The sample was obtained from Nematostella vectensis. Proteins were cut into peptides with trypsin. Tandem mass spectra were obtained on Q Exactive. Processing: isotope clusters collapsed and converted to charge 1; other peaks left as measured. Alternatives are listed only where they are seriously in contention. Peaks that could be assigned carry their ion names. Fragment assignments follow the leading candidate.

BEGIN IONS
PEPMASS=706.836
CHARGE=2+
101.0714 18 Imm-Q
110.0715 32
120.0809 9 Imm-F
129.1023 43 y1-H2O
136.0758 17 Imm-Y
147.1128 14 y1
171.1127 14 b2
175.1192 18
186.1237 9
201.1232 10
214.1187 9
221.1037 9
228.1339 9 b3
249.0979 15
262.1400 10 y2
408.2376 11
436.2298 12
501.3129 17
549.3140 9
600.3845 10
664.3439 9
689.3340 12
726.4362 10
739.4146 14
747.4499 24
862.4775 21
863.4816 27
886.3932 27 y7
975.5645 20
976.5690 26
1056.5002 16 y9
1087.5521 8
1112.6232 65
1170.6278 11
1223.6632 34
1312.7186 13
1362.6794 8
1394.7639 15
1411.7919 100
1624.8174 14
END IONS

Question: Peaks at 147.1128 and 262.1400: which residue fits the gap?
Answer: That is a gap of 115.0272, so it matches aspartate (D) (residue mass 115.0269).

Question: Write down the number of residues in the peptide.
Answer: 13 residues in total.

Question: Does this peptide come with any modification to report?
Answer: No, none to report.

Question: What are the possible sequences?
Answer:
- LGGEGLGEYQFDK: very high, 99%

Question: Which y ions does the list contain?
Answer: y1, y2, y7 and y9.